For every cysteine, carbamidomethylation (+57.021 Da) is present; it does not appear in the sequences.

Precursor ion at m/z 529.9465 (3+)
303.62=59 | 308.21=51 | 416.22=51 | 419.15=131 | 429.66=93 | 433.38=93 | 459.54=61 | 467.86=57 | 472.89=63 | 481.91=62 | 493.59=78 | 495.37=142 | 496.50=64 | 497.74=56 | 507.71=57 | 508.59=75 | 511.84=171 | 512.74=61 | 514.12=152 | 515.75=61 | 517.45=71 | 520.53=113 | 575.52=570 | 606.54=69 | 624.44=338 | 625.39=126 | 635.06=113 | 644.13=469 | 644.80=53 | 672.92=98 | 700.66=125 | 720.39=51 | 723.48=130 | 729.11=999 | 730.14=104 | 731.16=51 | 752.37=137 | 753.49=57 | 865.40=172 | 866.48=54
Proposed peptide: MGLHPSEIVEGYKK
Reliability: 99%
Elemental formula: C71H114N18O21S; Bonds covered: 8 of 13; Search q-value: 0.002; Order not shown by the fragments: P5-E7, G11-K14
Identified fragments:
419.15 y7^2
429.66 y11^3
433.38 b8^2
495.37 y4
496.50 y4 13C
575.52 y10^2
624.44 y5
625.39 y5 13C
635.06 y11-H2O^2
644.13 y11^2
700.66 y12^2
723.48 y6
729.11 y13^2
752.37 b7
753.49 b7 13C
865.40 b8
866.48 b8 13C

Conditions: The sample under study is from Trypanosoma brucei. Sample details: material: cell lysate; treatment: affinity pull-down with TbUMSBP2 bait; extract: high-salt eluate, SDS-PAGE gel band, tryptic digest. The digestion used trypsin. The instrument was LTQ Orbitrap, and the fragmentation method was CID. Low-resolution MS/MS; allow 0.5 m/z on fragment masses.